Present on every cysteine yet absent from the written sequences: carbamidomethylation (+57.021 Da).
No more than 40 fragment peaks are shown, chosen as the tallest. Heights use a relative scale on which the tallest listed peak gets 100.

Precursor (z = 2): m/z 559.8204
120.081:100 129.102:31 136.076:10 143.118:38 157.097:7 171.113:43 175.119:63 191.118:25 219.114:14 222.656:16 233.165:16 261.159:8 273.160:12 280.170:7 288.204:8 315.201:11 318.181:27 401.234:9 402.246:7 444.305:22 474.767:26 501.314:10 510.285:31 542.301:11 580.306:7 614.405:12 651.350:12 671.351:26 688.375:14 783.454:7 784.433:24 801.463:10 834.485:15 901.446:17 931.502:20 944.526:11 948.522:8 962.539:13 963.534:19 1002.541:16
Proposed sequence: VAFLEDLRR, 0.98
Modified residues: none
Molecular formula: C50H83N15O14
Monoisotopic mass: 1117.6244 Da
Share of listed intensity explained: 74%
Cleavages seen: 7 of 8
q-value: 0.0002
Peaks accounted for:
120.081 100 imm(F)
129.102 31 unknown
136.076 10 unknown
143.118 38 a2+
157.097 7 unknown
171.113 43 b2+
175.119 63 y1+
191.118 25 int AF-CO
219.114 14 int AF
222.656 16 unknown
233.165 16 int FL-CO
261.159 8 int FL
273.160 12 unknown
280.170 7 y4++
288.204 8 unknown
315.201 11 unknown
318.181 27 b3+
401.234 9 y6++
402.246 7 unknown
444.305 22 y3+
474.767 26 y7++
501.314 10 unknown
510.285 31 y8++
542.301 11 b5-H2O+
580.306 7 unknown
614.405 12 unknown
651.350 12 unknown
671.351 26 y5-NH3+
688.375 14 y5+
783.454 7 y6-H2O+
784.433 24 y6-NH3+
801.463 10 y6+
834.485 15 unknown
901.446 17 unknown
931.502 20 y7-NH3+
944.526 11 b8+
948.522 8 y7+
962.539 13 unknown
963.534 19 unknown
1002.541 16 y8-NH3+

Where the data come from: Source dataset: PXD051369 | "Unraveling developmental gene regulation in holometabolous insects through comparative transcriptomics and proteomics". Sample organism: Bombyx mori. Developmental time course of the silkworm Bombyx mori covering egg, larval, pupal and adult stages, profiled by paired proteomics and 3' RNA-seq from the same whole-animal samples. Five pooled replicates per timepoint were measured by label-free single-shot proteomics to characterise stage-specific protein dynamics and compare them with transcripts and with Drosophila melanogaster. Recorded for this sample: material: whole animal; time: egg, freshly laid (white); stage: egg. Protease: trypsin. Fragmentation by HCD; spectra measured on Orbitrap Exploris 480.